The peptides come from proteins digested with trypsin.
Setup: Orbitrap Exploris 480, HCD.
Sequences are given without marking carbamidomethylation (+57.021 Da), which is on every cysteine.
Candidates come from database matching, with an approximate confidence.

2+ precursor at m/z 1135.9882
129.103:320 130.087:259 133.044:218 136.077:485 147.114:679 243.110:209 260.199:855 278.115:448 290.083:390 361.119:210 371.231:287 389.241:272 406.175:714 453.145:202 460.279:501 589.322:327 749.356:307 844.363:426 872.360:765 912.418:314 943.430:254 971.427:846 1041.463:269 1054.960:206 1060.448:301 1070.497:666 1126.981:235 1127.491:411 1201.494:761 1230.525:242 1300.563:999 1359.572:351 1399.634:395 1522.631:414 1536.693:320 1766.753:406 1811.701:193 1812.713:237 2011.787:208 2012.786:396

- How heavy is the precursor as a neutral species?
  With 1.00728 as the proton mass, (m/z − 1.00728) × 2 = 2269.962 Da.

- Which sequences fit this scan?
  {"YNQVDDHVVCEYCEAEIK": "secure, 99%"}

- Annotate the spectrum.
  y10 at 1300.563 | y2 at 260.199 | b8 at 971.427 | b7 at 872.360 | y9 at 1201.494 | b3 at 406.175 | y1 at 147.114 | b9 at 1070.497 | y4 at 460.279 | imm Y at 136.077 | b2 at 278.115 | a7 at 844.363 | b12 at 1522.631 | p-NH3²⁺ at 1127.491 | y14 at 1766.753 | b16 13C at 2012.786 | y11 at 1399.634 | internal CE at 290.083 | b11 at 1359.572 | y5 at 589.322 | y12 at 1536.693 | y1-H2O at 129.103 | y7 at 912.418 | y6 at 749.356 | y3-H2O at 371.231 | y3 at 389.241 | y8 at 1041.463 | y1-NH3 at 130.087 | a8 at 943.430 | b10 at 1230.525 | b14 13C at 1812.713 | p-H2O²⁺ at 1126.981 | imm C(cam) at 133.044 | internal CEA at 361.119 | internal NQ at 243.110 | b16 at 2011.787 | internal CEY at 453.145 | b14 at 1811.701

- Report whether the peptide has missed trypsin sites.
  There are none.